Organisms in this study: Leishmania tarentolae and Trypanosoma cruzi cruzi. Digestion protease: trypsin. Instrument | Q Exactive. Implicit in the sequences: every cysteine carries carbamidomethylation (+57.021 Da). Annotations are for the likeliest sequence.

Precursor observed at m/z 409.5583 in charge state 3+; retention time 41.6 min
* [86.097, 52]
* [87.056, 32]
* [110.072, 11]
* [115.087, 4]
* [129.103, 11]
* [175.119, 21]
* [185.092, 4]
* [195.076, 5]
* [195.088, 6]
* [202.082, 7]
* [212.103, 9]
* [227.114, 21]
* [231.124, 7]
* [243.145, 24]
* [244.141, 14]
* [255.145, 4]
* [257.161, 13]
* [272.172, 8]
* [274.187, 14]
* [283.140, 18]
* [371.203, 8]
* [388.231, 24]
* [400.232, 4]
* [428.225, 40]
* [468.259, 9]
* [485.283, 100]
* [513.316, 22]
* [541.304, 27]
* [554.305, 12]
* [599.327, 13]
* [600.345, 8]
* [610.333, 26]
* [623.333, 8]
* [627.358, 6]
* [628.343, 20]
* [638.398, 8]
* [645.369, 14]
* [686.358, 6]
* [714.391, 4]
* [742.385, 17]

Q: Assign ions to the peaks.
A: [(86.097, "imm. L/I"), (87.056, "imm. N"), (175.119, "y1"), (185.092, "internal PS"), (202.082, "internal SN"), (212.103, "internal NP"), (227.114, "b2-NH3"), (243.145, "y4(2+)"), (244.141, "b2"), (257.161, "y2-NH3"), (274.187, "y2"), (371.203, "y3-NH3"), (388.231, "y3"), (400.232, "a4"), (428.225, "b4"), (468.259, "y4-NH3"), (485.283, "y4"), (513.316, "a5"), (541.304, "b5"), (599.327, "y5"), (600.345, "a6"), (610.333, "b6-H2O"), (628.343, "b6"), (686.358, "y6"), (714.391, "a7"), (742.385, "b7")]

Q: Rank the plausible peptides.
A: SRPSLSNPNVR
Probability: 99%
Competing matches: none close

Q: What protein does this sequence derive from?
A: Uncharacterized protein (LtaPh_1507700, A0A640KDV4, Leishmania tarentolae), residues 497 to 507.

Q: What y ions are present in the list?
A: y1, y2, y3, y4, y5 and y6.

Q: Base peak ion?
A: The peak at m/z 485.283 belongs to y4, i.e. the last 4 residues (PNVR), charge 1+.

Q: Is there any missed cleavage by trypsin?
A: No missed sites.